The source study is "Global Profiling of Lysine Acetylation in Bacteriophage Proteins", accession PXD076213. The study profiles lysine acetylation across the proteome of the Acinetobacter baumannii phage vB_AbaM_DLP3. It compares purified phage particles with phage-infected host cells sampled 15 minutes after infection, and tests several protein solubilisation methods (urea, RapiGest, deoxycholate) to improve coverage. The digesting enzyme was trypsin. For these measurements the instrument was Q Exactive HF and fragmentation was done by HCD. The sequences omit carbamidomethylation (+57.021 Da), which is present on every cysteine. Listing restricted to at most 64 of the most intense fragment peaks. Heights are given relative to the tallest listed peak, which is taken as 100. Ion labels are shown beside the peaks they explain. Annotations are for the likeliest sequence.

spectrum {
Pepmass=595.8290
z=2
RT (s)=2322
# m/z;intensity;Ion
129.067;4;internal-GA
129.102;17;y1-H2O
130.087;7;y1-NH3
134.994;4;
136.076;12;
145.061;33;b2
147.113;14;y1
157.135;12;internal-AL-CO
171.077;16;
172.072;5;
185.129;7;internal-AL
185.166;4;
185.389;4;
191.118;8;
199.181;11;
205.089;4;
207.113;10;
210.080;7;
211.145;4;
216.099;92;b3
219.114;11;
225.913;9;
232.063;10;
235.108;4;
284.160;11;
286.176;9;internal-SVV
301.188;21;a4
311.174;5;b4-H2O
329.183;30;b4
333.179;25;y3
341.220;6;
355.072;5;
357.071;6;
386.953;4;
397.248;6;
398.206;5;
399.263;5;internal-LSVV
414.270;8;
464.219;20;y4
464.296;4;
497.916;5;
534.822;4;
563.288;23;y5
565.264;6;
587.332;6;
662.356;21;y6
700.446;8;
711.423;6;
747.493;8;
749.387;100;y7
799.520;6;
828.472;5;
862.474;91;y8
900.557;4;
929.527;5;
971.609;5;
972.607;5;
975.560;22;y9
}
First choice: SGALLSVVMGEK
How sure: 99%
Calculated mass: 1189.6377 Da; Precursor mass error: +4.9 ppm; Cleavages seen: 9 of 11; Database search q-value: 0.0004; Order taken from the database: S1-G2, G10-E11